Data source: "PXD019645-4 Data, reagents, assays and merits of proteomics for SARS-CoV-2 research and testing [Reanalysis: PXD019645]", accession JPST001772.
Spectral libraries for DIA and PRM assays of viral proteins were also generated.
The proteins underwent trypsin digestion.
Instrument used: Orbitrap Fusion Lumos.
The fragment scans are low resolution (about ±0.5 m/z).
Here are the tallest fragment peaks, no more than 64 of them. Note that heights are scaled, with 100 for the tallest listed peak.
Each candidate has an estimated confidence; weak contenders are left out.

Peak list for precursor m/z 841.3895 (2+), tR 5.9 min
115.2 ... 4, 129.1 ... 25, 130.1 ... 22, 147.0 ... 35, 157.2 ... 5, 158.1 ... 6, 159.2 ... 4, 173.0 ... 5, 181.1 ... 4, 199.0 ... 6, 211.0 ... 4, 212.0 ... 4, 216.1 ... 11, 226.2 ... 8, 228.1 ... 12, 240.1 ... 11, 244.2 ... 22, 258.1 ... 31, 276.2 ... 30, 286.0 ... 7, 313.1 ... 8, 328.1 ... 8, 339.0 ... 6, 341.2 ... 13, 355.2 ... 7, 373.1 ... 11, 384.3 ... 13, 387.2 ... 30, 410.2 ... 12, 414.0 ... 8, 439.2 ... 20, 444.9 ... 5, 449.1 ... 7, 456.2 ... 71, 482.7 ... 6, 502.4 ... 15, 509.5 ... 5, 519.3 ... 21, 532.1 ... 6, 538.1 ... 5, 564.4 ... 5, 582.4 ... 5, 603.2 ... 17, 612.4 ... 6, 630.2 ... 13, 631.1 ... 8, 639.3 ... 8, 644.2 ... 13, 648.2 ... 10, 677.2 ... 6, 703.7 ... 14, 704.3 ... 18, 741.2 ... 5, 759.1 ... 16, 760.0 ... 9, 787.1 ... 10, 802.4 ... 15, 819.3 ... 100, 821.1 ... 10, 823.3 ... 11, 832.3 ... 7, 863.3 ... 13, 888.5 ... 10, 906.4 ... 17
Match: RALDFTDSQENEEK
Estimated confidence: very high, 99%
Competing matches: none close
PTMs: none
Elemental formula: C69H108N20O29
Calculated monoisotopic mass: 1680.7591 Da
Error: +3.2 ppm
Matched intensity: 61%
Backbone bonds with an ion: 12 of 13
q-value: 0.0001
Precursor neutral mass: 1680.764 Da
Stretches of unproven order: R1-A2
Ions assigned: y1 147.0, y2 276.2, y4 519.3, y5 648.2, y7 863.3, b2 228.1, b3 341.2, b4 456.2, b5 603.2, b6 704.3, b7 819.3, b7^2+ 410.2, b8 906.4, b11^2+ 639.3, y2-H2O 258.1, y3-H2O 387.2, y5-H2O 630.2, b2-NH3 211.0, b4-NH3 439.2, b7-NH3 802.4, b8-H2O 888.5, a1 or y1-H2O 129.1, prec-H2O^2+ 832.3